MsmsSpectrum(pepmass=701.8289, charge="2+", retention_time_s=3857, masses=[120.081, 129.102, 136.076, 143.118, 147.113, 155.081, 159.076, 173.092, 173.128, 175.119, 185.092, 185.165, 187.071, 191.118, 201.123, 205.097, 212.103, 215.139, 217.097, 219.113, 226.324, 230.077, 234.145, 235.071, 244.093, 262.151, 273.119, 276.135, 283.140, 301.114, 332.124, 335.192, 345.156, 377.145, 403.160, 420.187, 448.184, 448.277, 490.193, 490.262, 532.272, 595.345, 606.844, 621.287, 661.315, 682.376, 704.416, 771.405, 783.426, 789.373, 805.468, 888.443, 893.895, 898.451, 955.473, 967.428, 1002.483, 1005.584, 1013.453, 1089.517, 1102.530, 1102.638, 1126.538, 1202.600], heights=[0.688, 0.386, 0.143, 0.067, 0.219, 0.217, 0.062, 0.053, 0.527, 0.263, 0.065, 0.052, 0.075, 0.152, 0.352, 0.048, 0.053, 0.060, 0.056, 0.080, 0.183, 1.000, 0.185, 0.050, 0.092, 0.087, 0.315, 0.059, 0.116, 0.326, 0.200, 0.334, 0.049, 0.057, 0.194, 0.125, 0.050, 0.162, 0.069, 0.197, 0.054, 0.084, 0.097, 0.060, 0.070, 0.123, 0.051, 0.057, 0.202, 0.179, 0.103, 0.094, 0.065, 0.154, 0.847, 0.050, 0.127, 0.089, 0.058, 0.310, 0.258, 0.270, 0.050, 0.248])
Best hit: GGDAFGDTSFLTSK
Estimated probability: 0.99
PTMs: none | Chemical formula: C61H91N15O23 | Precursor mass error: +1.4 ppm | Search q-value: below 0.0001 | Protein match: CDC42 effector protein (Rho GTPase binding) 4 (Predicted), isoform CRA_a (Cdc42ep4, A0A8I5Y758) | Residues: 43-56 | Protein's organism: Rattus norvegicus | Precursor neutral mass: 1401.643 Da | Order not shown by the fragments: G1-D3
Annotation: [(120.081, "imm(F)"), (129.102, "y1-H2O"), (147.113, "y1"), (159.076, "DA-CO internal"), (187.071, "DA internal"), (191.118, "AF-CO internal"), (205.097, "FG internal"), (215.139, "LT internal"), (219.113, "AF internal"), (230.077, "b3"), (234.145, "y2"), (244.093, "GDA internal"), (273.119, "a4"), (276.135, "AFG internal"), (301.114, "b4"), (335.192, "y3"), (420.187, "a5"), (448.184, "b5"), (448.277, "y4"), (595.345, "y5"), (682.376, "y6"), (783.426, "y7"), (898.451, "y8"), (955.473, "y9")]
Further peaks fit a co-eluting peptide: TVLSNVQEELDR, charge 2, m/z 701.86; its peaks: y1 175.119, b2 201.123, y4 532.272, y5 661.315, y6 789.373, y7 888.443, y8 1002.483, y9 1089.517, y10 1202.600

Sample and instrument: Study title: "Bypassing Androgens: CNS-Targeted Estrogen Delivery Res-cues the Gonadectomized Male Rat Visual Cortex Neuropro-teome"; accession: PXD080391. The sample analysed here came from Rattus norvegicus. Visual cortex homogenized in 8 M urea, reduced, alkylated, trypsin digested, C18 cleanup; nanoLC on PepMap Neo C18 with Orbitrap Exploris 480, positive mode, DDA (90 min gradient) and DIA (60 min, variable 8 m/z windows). The sample was digested using trypsin. Data were collected on Orbitrap Exploris 480.